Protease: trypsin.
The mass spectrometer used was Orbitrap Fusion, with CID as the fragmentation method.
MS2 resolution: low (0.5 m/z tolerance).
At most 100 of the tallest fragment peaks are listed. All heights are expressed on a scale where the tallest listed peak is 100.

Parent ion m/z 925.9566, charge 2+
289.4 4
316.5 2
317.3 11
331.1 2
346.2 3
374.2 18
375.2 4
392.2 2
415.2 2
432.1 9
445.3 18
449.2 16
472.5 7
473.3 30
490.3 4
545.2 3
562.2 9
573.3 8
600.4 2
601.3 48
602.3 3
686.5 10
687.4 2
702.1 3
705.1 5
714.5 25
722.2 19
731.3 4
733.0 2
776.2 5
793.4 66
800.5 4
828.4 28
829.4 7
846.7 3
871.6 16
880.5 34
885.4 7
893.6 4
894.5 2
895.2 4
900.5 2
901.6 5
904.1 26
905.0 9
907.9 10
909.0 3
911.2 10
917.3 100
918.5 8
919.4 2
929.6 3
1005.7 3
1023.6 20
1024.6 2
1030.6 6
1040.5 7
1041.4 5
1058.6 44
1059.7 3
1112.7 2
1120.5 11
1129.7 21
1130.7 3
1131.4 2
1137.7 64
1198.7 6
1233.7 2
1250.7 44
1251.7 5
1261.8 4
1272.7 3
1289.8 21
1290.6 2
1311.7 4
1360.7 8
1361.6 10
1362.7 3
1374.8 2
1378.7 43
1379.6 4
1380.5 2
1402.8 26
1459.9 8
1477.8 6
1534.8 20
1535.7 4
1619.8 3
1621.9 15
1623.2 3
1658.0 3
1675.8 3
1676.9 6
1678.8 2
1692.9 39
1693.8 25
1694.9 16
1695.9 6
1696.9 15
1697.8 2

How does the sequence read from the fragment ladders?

Neutral mass 1849.899 Da (precursor m/z 925.9566, 2+).

y ions, from the C-terminus, starting at water plus a proton (19.018):
y(n) 392.2: +373.2 = an unread stretch
y(n) 449.2: +57.0 = G
y(n) 562.2: +113.0 = L/I
y(n) 722.2: +160.0 = C(+57.02)
y(n) 793.4: +71.2 = A
y(n) 1023.6: +230.2 = a gap, perhaps D + D, or E + T, or M + V
y(n) 1137.7: +114.1 = N
y(n) 1250.7: +113.0 = L/I
y(n) 1378.7: +128.0 = Q
y(n) 1477.8: +99.1 = V
y(n) 1534.8: +57.0 = G
What is left from the last y ion to MH+: 316.1 = S with the terminal +229.16

b ladder, starting at 1.007 for a proton, read from the N-terminus:
b1 317.3: +316.3 = S with the terminal +229.16
b(n) 473.3: +156.0 = a gap, perhaps R, or G + V
b(n) 601.3: +128.0 = Q
b(n) 714.5: +113.2 = L/I
b(n) 828.4: +113.9 = N
b(n) 929.6: +101.2 = T
b(n) 1058.6: +129.0 = E
b(n) 1129.7: +71.1 = A
b(n) 1289.8: +160.1 = C(+57.02)
b(n) 1402.8: +113.0 = L/I
b(n) 1459.9: +57.1 = G
b(n) 1619.8: +159.9 = C(+57.02)
b(n) 1676.9: +57.1 = G
What remains between the final b ion and the whole peptide (MH+, less water)? 156.0 = R

The matched peptide is [TMT6plex]-SGVQLNTEAC[Carbamidomethyl]IGC[Carbamidomethyl]GR, calculated mass 1849.898 Da. The steps do not tell L from I, so the letters chosen there are not shown by the ladders.

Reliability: 0.99
Matched peaks:
* 289.4 = a1
* 317.3 = b1
* 346.2 = a2
* 374.2 = b2 or y3-H2O
* 392.2 = y3
* 432.1 = y4-NH3
* 445.3 = a3
* 449.2 = y4
* 473.3 = b3
* 545.2 = y5-NH3
* 562.2 = y5
* 573.3 = a4
* 601.3 = b4
* 602.3 = b4 iso1
* 686.5 = a5
* 714.5 = b5
* 722.2 = y6
* 793.4 = y7
* 800.5 = a6
* 828.4 = b6
* 829.4 = b6 iso1
* 901.6 = a7
* 917.3 = p-H2O++
* 929.6 = b7
* 1023.6 = y9
* 1024.6 = y9 iso1
* 1040.5 = b8-H2O
* 1041.4 = b8-H2O iso1
* 1058.6 = b8
* 1059.7 = b8 iso1
* 1112.7 = b9-NH3
* 1120.5 = y10-NH3
* 1129.7 = b9
* 1130.7 = b9 iso1
* 1137.7 = y10
* 1250.7 = y11
* 1251.7 = y11 iso1
* 1272.7 = b10-NH3
* 1289.8 = b10
* 1290.6 = b10 iso1
* 1360.7 = y12-H2O
* 1361.6 = y12-NH3
* 1362.7 = y12-NH3 iso1
* 1374.8 = a11
* 1378.7 = y12
* 1379.6 = y12 iso1
* 1402.8 = b11
* 1459.9 = b12
* 1477.8 = y13
* 1534.8 = y14
* 1535.7 = y14 iso1
* 1619.8 = b13
* 1676.9 = b14